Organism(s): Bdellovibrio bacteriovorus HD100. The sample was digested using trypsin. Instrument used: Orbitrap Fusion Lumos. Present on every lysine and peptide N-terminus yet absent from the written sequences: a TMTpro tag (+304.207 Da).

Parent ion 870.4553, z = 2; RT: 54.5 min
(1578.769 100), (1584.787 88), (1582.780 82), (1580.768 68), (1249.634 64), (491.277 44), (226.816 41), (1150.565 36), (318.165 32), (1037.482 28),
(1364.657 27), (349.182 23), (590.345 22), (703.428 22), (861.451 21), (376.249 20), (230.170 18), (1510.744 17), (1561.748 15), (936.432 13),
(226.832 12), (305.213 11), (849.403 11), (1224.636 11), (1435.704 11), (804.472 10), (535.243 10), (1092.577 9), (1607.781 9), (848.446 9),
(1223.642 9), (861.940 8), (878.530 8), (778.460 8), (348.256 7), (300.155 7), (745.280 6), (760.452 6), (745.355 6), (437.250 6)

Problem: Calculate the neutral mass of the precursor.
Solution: 1738.896 Da [(m/z − 1.00728) × 2].

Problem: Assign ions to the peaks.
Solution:
y3	349.182
y5	535.243
y8	849.403
y9	936.432
y10	1037.482
y11	1150.565
y12	1249.634
y13	1364.657
b1	376.249
b2	491.277
b3	590.345
b4	703.428
b5	804.472
b8	1092.577
a1	348.256
precursor-H2O²⁺	861.451
precursor-NH3²⁺	861.940
int. LGE	300.155
intact tag	305.213

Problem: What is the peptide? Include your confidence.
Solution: ADVLTSSNLGESSR, 0.99

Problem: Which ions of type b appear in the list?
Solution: b1, b2, b3, b4, b5 and b8.

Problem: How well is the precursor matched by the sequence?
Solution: The calculated m/z is 870.4584, so the error is -3.5 ppm.

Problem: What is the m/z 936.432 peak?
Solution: m/z 936.432 is y9: the last 9 residues (SSNLGESSR), charge 1+.

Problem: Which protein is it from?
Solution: Negative regulator of flagellin synthesis (flgM, Q6MQD5), residues 38 to 51.